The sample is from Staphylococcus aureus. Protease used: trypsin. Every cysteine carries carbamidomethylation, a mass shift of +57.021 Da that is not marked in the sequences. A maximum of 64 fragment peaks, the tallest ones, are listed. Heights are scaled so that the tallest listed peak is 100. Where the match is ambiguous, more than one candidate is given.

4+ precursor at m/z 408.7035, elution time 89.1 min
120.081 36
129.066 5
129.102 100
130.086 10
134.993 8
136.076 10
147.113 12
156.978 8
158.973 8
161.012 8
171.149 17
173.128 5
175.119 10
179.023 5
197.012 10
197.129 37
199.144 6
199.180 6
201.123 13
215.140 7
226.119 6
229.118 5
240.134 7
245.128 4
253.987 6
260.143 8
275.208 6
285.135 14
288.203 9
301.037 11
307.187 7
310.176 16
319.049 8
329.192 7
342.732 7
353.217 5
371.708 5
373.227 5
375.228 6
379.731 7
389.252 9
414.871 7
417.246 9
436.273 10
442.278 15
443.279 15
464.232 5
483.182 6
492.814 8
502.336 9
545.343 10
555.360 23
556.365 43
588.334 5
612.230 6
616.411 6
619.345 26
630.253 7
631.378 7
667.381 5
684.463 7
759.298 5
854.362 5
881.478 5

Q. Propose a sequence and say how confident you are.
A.
1) ELFHETDEEINKK: very strong

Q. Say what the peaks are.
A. 147.113 = y1 | 275.208 = y2 | 389.252 = y3 | 502.336 = y4 | 631.378 = y5 | 414.871 = y10+++ | 129.102 = y1-H2O | 130.086 = y1-NH3 | 307.187 = y5-H2O++ | 371.708 = y6-H2O++ | 854.362 = b7-H2O | 215.140 = a2 | 120.081 = imm. F